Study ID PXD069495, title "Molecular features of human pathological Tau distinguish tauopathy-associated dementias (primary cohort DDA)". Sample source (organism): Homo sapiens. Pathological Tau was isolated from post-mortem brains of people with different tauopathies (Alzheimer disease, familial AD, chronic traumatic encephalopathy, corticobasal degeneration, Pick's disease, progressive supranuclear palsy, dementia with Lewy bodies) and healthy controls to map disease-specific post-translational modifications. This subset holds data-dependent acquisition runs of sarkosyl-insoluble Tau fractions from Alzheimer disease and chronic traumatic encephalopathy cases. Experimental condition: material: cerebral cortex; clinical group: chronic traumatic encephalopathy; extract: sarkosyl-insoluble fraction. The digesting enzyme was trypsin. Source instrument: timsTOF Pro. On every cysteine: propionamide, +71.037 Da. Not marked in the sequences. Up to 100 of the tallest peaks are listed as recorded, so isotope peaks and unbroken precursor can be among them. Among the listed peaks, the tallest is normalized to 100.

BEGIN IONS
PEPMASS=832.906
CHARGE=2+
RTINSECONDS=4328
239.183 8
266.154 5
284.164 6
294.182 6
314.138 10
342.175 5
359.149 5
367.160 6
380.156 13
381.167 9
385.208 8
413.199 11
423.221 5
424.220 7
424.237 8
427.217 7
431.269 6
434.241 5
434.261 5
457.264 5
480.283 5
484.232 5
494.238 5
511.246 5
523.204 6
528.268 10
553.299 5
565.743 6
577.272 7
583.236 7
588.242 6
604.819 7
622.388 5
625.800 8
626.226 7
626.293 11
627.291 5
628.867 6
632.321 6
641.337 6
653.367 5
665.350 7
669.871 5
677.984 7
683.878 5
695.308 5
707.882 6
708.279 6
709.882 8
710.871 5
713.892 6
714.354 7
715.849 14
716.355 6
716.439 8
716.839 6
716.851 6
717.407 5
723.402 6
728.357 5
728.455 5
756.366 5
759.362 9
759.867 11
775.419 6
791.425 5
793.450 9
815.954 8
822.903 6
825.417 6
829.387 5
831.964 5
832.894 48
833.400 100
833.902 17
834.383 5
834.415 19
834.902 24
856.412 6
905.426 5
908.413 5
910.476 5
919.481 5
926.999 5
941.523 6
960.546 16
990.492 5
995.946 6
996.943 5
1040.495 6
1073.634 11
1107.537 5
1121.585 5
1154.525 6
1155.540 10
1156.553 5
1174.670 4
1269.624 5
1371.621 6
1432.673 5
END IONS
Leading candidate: FSYIDMDKELEFK, 99%
Mods: none
Elemental formula: C77H113N15O24S
Explained intensity: 21%
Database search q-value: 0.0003
Neutral mass: 1663.797 Da
Order not fixed by the main ion series: Y3-I4, M6-D7, E9-L10, F12-K13
Marked peaks: 294.182 y2 | 380.156 b3-H2O | 423.221 y3 | 511.246 b4 | 625.800 y10-NH3^2 | 626.293 b5 | 627.291 b5+i | 665.350 y5 | 715.849 y11^2 | 716.355 y11^2+i | 716.851 y11^2+2i | 759.362 y12^2 | 759.867 y12^2+i | 793.450 y6 | 832.894 parent^2 | 1154.525 y9 | 1371.621 b11